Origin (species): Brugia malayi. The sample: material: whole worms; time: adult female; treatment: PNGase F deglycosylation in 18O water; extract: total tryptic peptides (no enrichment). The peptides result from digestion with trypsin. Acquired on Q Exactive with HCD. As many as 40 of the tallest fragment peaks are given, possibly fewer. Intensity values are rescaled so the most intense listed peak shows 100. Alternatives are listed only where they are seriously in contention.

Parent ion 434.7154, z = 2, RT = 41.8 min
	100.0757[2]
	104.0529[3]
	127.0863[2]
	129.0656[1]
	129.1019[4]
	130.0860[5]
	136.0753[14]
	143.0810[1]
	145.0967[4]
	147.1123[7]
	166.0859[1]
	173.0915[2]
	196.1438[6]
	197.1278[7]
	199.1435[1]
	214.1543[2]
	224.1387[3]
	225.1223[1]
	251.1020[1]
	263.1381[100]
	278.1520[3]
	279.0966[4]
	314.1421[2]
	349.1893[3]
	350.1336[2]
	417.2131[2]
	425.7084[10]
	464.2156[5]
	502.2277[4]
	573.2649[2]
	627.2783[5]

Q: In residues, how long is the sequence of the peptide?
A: Peptide length = 7 residues.

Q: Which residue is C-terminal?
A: It is lysine (K).

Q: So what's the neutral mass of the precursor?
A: Neutral mass: 867.416 Da; formula: (m/z − 1.00728) × 2.

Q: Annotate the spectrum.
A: 104.0529 imm. M, 129.1019 y1-H2O, 130.0860 y1-NH3, 136.0753 imm. Y, 147.1123 y1, 214.1543 a2, 224.1387 b2-H2O, 225.1223 b2-NH3, 278.1520 y2, 314.1421 y5 2+, 349.1893 y3, 350.1336 int. YDA, 425.7084 prec-H2O 2+, 464.2156 y4, 502.2277 b4-H2O, 573.2649 b5-H2O, 627.2783 y5

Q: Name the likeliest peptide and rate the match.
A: QLYDAMK, 99%

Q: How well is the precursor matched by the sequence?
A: The calculated m/z equals 434.7153; accordingly, the error equals +0.2 ppm.